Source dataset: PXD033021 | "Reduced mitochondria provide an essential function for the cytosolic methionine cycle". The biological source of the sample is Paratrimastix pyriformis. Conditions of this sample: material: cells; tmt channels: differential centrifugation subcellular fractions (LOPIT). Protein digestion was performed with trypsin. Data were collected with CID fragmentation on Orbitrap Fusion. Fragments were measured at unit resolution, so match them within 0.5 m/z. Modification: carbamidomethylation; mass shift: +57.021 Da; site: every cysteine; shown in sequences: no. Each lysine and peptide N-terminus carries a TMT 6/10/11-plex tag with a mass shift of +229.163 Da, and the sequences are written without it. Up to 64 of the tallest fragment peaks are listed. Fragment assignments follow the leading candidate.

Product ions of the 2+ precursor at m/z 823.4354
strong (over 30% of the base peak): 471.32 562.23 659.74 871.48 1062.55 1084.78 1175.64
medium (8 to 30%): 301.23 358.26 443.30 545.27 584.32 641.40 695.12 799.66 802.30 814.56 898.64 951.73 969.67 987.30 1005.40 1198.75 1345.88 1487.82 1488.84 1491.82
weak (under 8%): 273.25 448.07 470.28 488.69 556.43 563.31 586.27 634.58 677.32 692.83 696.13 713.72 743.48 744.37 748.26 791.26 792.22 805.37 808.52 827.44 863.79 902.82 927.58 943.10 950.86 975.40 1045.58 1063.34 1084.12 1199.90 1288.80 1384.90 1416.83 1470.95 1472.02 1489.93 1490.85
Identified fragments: {"a1": 273.25, "b1": 301.23, "b2": 358.26, "a3": 443.30, "b3": 471.32, "y4-17": 545.27, "a4": 556.43, "y4": 562.23, "y4 M+1": 563.31, "b4": 584.32, "b5": 641.40, "y5": 677.32, "y6": 748.26, "y7-17": 802.30, "p-18(2+)": 814.56, "b6": 827.44, "b7": 898.64, "b8-18": 951.73, "b8": 969.67, "y8": 1005.40, "y9-17": 1045.58, "y9": 1062.55, "b9": 1084.78, "y10": 1175.64, "b10": 1198.75, "b10 M+1": 1199.90, "y11": 1288.80, "y12": 1345.88, "b11": 1384.90}
Plausible peptides:
1. AGILGWAADNWSR, probability 99%
Mods: only the fixed ones | Monoisotopic mass: 1644.8575 Da | Explained intensity: 68% | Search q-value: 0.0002 | Taxon: Paratrimastix pyriformis | Order not shown by the fragments: S12-R13